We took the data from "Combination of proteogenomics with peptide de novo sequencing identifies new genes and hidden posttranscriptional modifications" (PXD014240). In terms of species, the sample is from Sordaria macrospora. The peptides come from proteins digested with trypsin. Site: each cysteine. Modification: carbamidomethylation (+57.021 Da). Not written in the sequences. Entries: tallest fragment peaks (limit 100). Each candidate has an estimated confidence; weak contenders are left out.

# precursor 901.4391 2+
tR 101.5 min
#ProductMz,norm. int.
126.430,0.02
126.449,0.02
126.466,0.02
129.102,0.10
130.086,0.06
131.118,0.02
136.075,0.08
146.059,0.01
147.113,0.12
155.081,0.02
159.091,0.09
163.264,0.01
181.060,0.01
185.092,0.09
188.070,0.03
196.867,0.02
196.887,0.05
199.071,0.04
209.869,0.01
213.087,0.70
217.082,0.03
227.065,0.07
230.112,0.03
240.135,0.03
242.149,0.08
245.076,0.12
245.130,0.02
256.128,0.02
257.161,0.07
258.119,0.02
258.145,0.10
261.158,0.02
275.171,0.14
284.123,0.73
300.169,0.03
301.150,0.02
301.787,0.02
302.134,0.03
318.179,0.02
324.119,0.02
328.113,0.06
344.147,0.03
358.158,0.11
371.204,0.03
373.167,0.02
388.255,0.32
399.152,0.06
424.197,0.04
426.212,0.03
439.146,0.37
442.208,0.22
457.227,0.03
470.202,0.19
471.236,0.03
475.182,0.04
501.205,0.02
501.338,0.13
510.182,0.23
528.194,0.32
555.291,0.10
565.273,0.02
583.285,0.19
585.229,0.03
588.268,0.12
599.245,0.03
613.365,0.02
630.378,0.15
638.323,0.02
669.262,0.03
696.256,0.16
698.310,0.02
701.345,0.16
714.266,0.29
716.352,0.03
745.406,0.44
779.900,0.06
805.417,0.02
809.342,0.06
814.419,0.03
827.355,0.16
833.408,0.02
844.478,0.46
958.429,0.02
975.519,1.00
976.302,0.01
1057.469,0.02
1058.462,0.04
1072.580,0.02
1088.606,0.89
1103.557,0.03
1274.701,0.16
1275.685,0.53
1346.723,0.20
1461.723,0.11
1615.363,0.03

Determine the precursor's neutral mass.
Applying (m/z − 1.00728) × 2 yields 1800.864 Da.

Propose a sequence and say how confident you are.
EDPDAWLMVDEILQK
How sure: confident

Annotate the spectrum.
m/z 147.113: y1
m/z 275.171: y2
m/z 388.255: y3
m/z 501.338: y4
m/z 630.378: y5
m/z 745.406: y6
m/z 844.478: y7
m/z 975.519: y8
m/z 1088.606: y9
m/z 245.076: b2
m/z 528.194: b5
m/z 714.266: b6
m/z 827.355: b7
m/z 1057.469: b9
m/z 129.102: y1-18
m/z 130.086: y1-17
m/z 257.161: y2-18
m/z 258.145: y2-17
m/z 227.065: b2-18
m/z 324.119: b3-18
m/z 439.146: b4-18
m/z 510.182: b5-18
m/z 696.256: b6-18
m/z 809.342: b7-18
m/z 217.082: a2
m/z 185.092: DP-28 internal
m/z 213.087: DP internal
m/z 242.149: LQ internal
m/z 245.130: LM internal
m/z 284.123: PDA internal
m/z 300.169: WL internal
m/z 328.113: DPD internal
m/z 344.147: VDE internal
m/z 358.158: DEI internal
m/z 371.204: AWL internal
m/z 399.152: DPDA internal
m/z 457.227: VDEI internal
m/z 470.202: PDAW internal
m/z 475.182: MVDE internal
m/z 583.285: PDAWL internal
m/z 159.091: immonium W